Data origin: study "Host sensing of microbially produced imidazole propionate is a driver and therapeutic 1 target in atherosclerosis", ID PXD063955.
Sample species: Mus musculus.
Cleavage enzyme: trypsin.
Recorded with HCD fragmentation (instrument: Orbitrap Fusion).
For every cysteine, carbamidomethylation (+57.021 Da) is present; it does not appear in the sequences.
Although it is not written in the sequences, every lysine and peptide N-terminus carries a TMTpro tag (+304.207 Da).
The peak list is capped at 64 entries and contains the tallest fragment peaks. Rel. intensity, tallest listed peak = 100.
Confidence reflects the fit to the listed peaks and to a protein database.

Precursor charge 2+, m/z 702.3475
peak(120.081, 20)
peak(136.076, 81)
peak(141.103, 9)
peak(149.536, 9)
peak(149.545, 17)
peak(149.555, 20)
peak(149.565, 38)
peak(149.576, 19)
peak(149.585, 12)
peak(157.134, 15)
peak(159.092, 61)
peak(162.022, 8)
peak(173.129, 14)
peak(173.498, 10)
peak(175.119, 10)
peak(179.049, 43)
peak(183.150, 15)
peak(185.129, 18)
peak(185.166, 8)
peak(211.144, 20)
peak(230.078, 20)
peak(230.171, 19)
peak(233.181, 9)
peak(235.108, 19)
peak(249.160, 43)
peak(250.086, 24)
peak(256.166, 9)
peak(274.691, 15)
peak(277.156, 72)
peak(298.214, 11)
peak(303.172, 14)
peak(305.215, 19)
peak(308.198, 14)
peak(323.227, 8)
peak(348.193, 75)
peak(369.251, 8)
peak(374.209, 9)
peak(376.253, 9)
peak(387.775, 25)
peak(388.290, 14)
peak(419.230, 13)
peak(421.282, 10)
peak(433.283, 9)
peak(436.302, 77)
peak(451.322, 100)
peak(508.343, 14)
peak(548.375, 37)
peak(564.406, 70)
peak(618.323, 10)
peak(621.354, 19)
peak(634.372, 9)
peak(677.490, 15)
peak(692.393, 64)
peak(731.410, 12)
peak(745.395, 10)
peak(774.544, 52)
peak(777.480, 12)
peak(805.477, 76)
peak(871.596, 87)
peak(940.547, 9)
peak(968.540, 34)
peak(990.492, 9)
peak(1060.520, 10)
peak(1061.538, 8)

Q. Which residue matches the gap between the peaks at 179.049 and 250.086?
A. They sit 71.037 apart, and that matches alanine (A) (residue mass 71.037).

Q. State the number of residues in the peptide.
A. Residue count: 10.

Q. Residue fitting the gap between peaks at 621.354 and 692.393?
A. Delta = 71.039; match: alanine (A) (residue mass 71.037).

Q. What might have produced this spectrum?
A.
#1 AGSTALYWAC	confident

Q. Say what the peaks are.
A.
* 136.076 = Y immonium
* 159.092 = W immonium
* 179.049 = y1
* 250.086 = y2
* 305.215 = tag ion
* 348.193 = int. ALY
* 376.253 = b1
* 621.354 = b4
* 692.393 = b5
* 777.480 = a6
* 805.477 = b6
* 940.547 = a7
* 968.540 = b7